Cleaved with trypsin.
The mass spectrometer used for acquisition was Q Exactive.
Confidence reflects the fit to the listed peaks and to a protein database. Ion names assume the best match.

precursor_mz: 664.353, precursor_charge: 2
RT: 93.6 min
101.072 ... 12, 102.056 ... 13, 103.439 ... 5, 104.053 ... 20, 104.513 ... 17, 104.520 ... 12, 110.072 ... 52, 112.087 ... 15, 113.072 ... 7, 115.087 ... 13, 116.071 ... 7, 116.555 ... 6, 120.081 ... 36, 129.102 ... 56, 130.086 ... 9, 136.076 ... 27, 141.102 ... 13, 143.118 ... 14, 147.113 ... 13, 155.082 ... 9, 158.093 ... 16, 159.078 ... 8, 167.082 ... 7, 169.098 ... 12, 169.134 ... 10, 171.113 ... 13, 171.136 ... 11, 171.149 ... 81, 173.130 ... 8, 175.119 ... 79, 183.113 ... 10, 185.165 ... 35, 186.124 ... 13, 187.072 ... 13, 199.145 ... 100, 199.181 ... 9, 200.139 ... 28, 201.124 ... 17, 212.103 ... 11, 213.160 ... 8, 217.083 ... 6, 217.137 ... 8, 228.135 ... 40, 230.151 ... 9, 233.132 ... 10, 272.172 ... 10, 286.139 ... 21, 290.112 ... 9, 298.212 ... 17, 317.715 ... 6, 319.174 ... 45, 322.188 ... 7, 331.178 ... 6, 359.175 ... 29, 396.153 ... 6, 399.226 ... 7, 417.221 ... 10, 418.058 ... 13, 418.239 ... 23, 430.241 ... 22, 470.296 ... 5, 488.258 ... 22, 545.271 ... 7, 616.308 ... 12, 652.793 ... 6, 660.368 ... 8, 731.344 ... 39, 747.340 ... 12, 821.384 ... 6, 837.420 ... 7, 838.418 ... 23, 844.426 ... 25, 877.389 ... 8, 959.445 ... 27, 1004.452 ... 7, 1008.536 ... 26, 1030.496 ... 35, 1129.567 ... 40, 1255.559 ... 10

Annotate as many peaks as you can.
175.119 (y1); 417.221 (y4); 488.258 (y5); 731.344 (y7); 844.426 (y8); 959.445 (y9); 1030.496 (y10); 1129.567 (y11); 199.145 (b2); 298.212 (b3); 158.093 (y1-NH3); 171.149 (a2); 286.139 (int VAD); 399.226 (int VADI); 101.072 (immonium Q); 102.056 (immonium E); 112.087 (immonium R-NH3)

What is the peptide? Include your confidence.
* VVVADINEAGGQR, 0.99